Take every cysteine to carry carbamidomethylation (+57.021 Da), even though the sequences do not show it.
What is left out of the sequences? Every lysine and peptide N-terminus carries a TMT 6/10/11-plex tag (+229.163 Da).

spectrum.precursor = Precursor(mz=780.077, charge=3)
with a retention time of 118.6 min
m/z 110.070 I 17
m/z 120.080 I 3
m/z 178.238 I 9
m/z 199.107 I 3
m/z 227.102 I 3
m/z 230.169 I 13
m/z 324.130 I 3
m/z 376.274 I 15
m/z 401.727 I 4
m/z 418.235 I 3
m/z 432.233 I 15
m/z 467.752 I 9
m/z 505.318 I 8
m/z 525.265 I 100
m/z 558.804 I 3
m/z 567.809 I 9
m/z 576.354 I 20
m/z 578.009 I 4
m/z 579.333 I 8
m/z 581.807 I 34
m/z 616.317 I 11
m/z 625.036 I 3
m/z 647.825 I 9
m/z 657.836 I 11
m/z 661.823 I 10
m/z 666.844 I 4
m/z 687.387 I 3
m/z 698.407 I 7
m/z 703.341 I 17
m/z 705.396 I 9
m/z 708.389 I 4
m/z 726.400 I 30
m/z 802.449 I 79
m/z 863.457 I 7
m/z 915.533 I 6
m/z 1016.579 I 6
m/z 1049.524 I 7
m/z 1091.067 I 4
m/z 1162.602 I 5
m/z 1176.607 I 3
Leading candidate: TFTFHADLCTLPEAEK
Confidence in the match: 0.99
Runners-up: none found
Modifications: only the fixed ones; Intensity explained: 86%; Bond coverage: 13 of 15; Protein: Albumin (ALB, P49064); Protein positions: 530-545; Species: Felis catus; Measured neutral mass: 2337.209 Da; Specificity: one end was not made by the enzyme
Labelled peaks:
m/z 110.070 I 17 imm. H
m/z 120.080 I 3 imm. F
m/z 178.238 I 9 ?
m/z 199.107 I 3 internal PE-CO
m/z 227.102 I 3 internal PE
m/z 230.169 I 13 whole tag
m/z 324.130 I 3 internal HAD
m/z 376.274 I 15 y1
m/z 401.727 I 4 y5++
m/z 418.235 I 3 ?
m/z 432.233 I 15 b5++
m/z 467.752 I 9 b6++
m/z 505.318 I 8 y2
m/z 525.265 I 100 b7++
m/z 558.804 I 3 ?
m/z 567.809 I 9 ?
m/z 576.354 I 20 y3
m/z 578.009 I 4 ?
m/z 579.333 I 8 b3
m/z 581.807 I 34 b8++
m/z 616.317 I 11 ?
m/z 625.036 I 3 ?
m/z 647.825 I 9 ?
m/z 657.836 I 11 ?
m/z 661.823 I 10 b9++
m/z 666.844 I 4 ?
m/z 687.387 I 3 y4-H2O
m/z 698.407 I 7 a4
m/z 703.341 I 17 b10-H2O++
m/z 705.396 I 9 y4
m/z 708.389 I 4 b4-H2O
m/z 726.400 I 30 b4
m/z 802.449 I 79 y5
m/z 863.457 I 7 b5
m/z 915.533 I 6 y6
m/z 1016.579 I 6 y7
m/z 1049.524 I 7 b7
m/z 1091.067 I 4 ?
m/z 1162.602 I 5 b8
m/z 1176.607 I 3 y8

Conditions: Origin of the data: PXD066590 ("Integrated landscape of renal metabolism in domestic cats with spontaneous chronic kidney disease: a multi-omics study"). The sample originates from Felis catus. The sample: material: kidney medulla. For digestion, trypsin was used. Which instrument? Orbitrap Fusion Lumos.